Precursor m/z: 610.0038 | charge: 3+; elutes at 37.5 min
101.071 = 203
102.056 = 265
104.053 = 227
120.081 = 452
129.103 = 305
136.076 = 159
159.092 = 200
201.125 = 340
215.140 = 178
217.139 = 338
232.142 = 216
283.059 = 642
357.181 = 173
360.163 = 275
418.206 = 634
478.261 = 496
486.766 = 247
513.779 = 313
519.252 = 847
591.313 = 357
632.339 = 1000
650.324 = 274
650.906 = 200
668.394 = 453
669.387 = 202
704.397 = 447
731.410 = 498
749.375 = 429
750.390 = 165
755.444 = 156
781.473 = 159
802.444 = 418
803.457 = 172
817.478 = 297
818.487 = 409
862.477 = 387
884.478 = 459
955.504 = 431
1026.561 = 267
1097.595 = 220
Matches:
1. LPTTTAGLEAAAVLTGEGR, probability 0.98
Molecular formula: C78H134N22O28; Monoisotopic mass: 1826.9738 Da; Cleavages seen: 9 of 18; Protein match: Transaldolase (C3Y92_19340, A0A4P6HR27); Order taken from the database: L1-L8, G16-E17, G18-R19
What each peak is:
102.056 immonium E
232.142 y2
418.206 y4
519.252 y5
632.339 y6
731.410 y7
750.390 y16-NH3++
755.444 b8
802.444 y8
884.478 b9
955.504 b10
1026.561 b11
1097.595 b12

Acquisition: Sample details: material: cells; genotype: wild type; treatment: electron donor: methanol; dose: 20 mM; medium: sulfate basal medium with cobalt and vitamin B12; time: mid-exponential phase. Proteins were digested with trypsin. MS instrument: Orbitrap Exploris 480 | fragmentation: HCD.